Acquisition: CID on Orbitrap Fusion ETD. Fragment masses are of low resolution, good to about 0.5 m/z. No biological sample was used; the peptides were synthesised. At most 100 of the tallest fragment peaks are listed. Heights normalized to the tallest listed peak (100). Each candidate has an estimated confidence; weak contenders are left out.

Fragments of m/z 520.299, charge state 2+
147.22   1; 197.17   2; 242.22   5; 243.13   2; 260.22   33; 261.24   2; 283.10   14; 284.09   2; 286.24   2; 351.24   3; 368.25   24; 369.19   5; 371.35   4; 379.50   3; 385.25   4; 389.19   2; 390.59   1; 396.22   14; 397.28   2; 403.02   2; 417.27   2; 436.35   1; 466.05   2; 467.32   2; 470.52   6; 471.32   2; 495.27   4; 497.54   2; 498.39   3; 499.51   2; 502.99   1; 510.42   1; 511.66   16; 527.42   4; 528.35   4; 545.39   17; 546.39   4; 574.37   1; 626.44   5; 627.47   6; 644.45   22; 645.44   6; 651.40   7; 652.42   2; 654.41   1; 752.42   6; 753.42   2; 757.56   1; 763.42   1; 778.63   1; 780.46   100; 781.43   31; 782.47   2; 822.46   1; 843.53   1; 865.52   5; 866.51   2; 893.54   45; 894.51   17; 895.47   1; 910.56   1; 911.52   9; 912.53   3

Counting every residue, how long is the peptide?
Number of residues: 9.

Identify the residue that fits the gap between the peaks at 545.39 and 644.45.
The spacing comes out at 99.06. That corresponds to valine (V), residue mass 99.07.

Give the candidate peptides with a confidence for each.
[Gln->pyro-Glu]-QGNIVRELK (almost certain, 99%)

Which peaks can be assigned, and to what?
780.46: b7
893.54: b8
260.22: y2
781.43: b7 isotope
368.25: a4
644.45: y5
545.39: y4
894.51: b8 isotope
511.66: p-H2O++
283.10: b3
396.22: b4
911.52: y8-NH3
651.40: b6
645.44: y5 isotope
752.42: a7
627.47: y5-NH3
242.22: y2-H2O
865.52: a8
626.44: y5-H2O
371.35: y3-H2O
546.39: y4 isotope
527.42: y4-H2O
495.27: b5
912.53: y8-NH3 isotope
379.50: y6++
652.42: b6 isotope
397.28: b4 isotope

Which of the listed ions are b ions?
b3, b4, b5, b6, b7 and b8.

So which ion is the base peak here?
Identity of m/z 780.46: b7 - the first 7 residues (QGNIVRE), charge 1+.